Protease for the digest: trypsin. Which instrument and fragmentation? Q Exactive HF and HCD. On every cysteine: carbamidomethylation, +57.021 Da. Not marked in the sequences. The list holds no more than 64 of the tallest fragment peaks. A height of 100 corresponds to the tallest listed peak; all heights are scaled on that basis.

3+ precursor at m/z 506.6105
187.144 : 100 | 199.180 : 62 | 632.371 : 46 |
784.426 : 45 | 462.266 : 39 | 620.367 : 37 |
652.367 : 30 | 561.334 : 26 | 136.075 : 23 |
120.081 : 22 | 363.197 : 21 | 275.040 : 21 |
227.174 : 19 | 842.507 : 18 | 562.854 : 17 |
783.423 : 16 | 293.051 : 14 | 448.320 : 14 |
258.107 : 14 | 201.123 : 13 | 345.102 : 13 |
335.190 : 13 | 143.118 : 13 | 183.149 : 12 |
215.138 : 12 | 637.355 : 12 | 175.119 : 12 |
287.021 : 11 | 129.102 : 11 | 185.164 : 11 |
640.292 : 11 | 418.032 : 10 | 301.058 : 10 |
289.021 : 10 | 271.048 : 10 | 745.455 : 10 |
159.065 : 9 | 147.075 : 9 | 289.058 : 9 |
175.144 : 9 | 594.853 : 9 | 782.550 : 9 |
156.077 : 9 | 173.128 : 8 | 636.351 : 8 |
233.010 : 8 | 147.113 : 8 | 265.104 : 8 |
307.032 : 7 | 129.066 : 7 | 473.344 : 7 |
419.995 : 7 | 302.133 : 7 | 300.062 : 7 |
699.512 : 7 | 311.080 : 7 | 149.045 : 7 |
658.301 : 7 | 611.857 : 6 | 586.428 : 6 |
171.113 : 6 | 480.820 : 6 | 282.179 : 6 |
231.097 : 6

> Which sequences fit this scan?
SSTVTEAPIAVVTSR 99%

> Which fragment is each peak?
147.075  a2
175.119  y1
258.107  b3-H2O
282.179  API internal
302.133  TEA internal
363.197  y3
462.266  y4
561.334  y5
632.371  y6
658.301  b7-H2O
745.455  y7
842.507  y8

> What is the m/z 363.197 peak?
Identity of m/z 363.197: y3 - the last 3 residues (TSR), charge 1+.